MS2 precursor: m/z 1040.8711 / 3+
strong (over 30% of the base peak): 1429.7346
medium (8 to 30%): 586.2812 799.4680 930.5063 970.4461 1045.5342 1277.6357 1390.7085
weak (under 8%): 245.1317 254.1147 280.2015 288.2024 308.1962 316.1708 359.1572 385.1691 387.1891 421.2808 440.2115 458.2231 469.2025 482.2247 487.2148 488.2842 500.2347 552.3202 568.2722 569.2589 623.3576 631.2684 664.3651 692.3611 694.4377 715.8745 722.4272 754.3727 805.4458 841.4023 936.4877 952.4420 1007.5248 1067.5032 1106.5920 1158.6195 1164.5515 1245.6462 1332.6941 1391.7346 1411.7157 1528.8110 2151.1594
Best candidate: VTADAQPASEPPILMAVPSSLDMPTLAEIR
Confidence: 99%
Modified residues: none | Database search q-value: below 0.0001 | From protein: WW domain-containing protein (SMACR_12886, A0A8S8ZYV8) | Taxon: Sordaria macrospora | Measured neutral mass: 3119.591 Da | Order taken from the database: V1-D4, P7-A8, M15-A16, P24-L26, A27-E28, I29-R30
Ions assigned: y13+ = 1429.7346; y8+ = 930.5063; y7+ = 799.4680; b6+ = 586.2812; b13+ = 1277.6357; y9+ = 1045.5342; b10+ = 970.4461; b14+ = 1390.7085; int. PPILMA = 623.3576; y11+ = 1245.6462; y10+ = 1158.6195; int. PSSLD = 500.2347; int. PPIL = 421.2808; y20+ = 2151.1594; y13-H2O+ = 1411.7157; b10-H2O+ = 952.4420; int. PPI = 308.1962; b11+ = 1067.5032; b6-H2O+ = 568.2722; b12+ = 1164.5515; int. PASEP = 482.2247; y2+ = 288.2024; y12+ = 1332.6941; y14+ = 1528.8110; int. PPILM = 552.3202; b6-NH3+ = 569.2589; b5+ = 458.2231; b4+ = 387.1891; y4+ = 488.2842; b9+ = 841.4023; int. PASE = 385.1691; b8+ = 754.3727; b5-H2O+ = 440.2115; int. LM = 245.1317; int. TADA = 359.1572; int. LMA = 316.1708

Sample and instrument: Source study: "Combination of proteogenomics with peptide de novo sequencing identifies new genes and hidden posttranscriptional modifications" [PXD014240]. Source species: Sordaria macrospora. Recorded for this sample: strain: R19027 (wild type); genotype: wild type; genome: PRJNA391581; material: mycelium; time: 7 days; medium: BMM liquid medium; method: trypsin digestion, pH 8. Digestion protease: trypsin.